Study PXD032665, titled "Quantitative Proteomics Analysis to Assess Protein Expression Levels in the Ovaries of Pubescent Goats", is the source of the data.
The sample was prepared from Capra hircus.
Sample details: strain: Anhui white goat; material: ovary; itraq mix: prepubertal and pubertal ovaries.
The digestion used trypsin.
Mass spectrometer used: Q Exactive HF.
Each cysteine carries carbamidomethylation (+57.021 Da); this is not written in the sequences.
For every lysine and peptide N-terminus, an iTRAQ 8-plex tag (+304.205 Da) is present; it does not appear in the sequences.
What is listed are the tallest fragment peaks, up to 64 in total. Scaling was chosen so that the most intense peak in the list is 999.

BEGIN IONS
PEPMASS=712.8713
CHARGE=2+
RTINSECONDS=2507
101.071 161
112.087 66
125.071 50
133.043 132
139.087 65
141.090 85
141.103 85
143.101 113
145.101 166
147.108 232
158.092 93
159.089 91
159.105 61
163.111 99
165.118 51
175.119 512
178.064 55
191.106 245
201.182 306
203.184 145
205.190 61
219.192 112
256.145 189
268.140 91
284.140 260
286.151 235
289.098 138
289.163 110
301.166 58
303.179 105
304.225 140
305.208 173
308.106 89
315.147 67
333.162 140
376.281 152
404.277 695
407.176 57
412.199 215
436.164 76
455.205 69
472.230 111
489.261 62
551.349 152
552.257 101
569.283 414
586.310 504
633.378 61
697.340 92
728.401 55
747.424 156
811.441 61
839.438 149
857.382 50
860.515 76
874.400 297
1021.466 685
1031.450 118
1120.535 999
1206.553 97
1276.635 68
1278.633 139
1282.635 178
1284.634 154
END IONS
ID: VFCQPWQR (99%)
PTMs: only the fixed ones; Molecular formula: C58[13C]7H97N18[15N]O15S; Calculated monoisotopic mass: 1423.7337 Da; Precursor error: -4.0 ppm; Intensity explained: 52%; Cleavages seen: 6 of 7
Ion assignments: 101.071 [immonium Q]; 112.087 [immonium R-NH3]; 133.043 [immonium C(cam)]; 158.092 [y1-NH3]; 159.089 [immonium W]; 175.119 [y1]; 256.145 [internal PW-CO]; 284.140 [internal PW]; 286.151 [y2-NH3]; 289.098 [internal CQ]; 303.179 [y2]; 308.106 [internal FC]; 315.147 [internal WQ]; 404.277 [b1]; 412.199 [internal QPW]; 436.164 [internal FCQ]; 472.230 [y3-NH3]; 489.261 [y3]; 551.349 [b2]; 569.283 [y4-NH3]; 586.310 [y4]; 697.340 [y5-NH3]; 811.441 [a4]; 839.438 [b4]; 874.400 [y6]; 1021.466 [y7]